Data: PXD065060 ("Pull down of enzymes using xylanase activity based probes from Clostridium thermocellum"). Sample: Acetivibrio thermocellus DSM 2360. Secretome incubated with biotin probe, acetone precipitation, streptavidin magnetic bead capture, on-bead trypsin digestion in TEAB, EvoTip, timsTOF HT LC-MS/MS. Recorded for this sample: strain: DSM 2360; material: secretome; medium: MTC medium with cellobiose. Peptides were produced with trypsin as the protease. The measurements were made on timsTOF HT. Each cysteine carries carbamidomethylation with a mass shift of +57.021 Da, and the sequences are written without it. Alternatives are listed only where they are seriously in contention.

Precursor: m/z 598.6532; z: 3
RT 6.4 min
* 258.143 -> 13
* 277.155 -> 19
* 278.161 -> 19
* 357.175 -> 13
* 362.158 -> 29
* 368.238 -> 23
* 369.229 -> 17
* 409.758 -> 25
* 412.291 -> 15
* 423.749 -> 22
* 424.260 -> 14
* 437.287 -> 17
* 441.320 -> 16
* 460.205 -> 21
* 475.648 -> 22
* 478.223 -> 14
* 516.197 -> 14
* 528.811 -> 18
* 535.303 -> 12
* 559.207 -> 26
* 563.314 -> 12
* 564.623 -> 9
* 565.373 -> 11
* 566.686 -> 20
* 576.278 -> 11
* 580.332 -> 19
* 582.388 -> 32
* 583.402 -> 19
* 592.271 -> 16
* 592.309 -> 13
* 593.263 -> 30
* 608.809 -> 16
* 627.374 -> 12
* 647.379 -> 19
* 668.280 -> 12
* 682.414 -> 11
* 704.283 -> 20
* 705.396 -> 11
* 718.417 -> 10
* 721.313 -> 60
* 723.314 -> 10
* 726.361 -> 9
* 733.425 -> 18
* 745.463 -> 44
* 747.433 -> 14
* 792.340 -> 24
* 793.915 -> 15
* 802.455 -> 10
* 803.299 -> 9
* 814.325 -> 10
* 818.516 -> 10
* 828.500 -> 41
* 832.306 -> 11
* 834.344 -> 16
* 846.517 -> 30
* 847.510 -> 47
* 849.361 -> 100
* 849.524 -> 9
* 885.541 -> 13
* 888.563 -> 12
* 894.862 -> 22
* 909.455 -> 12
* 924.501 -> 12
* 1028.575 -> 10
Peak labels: 849.361 is y8, 721.313 is y6, 745.463 is b7, 828.500 is b8-H2O, 582.388 is b6, 846.517 is b8, 792.340 is y7, 704.283 is y6-NH3, 528.811 is b11-NH3++, 592.271 is y5, 412.291 is int. KIAV, 478.223 is y4, 357.175 is int. VGAE, 258.143 is int. TVG, 565.373 is b6-NH3, 818.516 is a8
Interpretation: GKIAVLYTVGAENSESR
Posterior probability: 99%
Modified residues: none; Elemental formula: C77H128N22O27; Matched intensity: 37%; Backbone bonds with an ion: 8 of 16; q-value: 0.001